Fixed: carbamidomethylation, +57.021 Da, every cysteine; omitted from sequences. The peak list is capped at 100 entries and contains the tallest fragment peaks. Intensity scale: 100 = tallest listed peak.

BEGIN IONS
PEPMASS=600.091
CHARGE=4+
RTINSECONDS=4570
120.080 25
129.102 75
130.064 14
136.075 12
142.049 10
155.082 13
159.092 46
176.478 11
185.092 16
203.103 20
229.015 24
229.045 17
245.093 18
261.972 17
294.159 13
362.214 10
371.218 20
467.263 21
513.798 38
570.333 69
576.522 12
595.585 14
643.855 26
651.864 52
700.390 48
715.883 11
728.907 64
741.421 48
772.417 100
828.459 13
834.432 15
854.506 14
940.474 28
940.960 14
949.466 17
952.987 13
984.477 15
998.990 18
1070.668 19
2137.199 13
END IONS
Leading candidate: KRVIEDLSGPYIWVPARERL
Match probability: 90%
Elemental formula: C110H177N31O29; Calculated mass: 2396.3328 Da; Backbone bonds with an ion: 7 of 19; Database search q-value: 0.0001; Source protein: Disks large homolog 4 (DLG4, P78352); Protein positions: 705-724; Order not shown by the fragments: K1-D6, W13-L20
Peak labels: 772.417 -> y13 2+, 570.333 -> y9 2+, 728.907 -> y12 2+, 651.864 -> y10 2+, 741.421 -> b6, 700.390 -> y11 2+, 159.092 -> Imm-W, 513.798 -> y8 2+, 467.263 -> y11 3+, 371.218 -> b6 2+, 854.506 -> b7, 595.585 -> precursor-H2O 4+, 155.082 -> GP internal, 136.075 -> Imm-Y, 362.214 -> b6-H2O 2+

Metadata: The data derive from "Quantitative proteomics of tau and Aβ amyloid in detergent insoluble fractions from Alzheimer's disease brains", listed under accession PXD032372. The specimen is from Homo sapiens. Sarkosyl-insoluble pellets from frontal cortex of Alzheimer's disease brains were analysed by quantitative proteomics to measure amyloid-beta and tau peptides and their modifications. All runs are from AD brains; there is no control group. Recorded for this sample: material: frontal cortex; clinical group: Alzheimer's disease. Cleavage enzyme: Lys-N. Which instrument and fragmentation? Orbitrap Eclipse and HCD.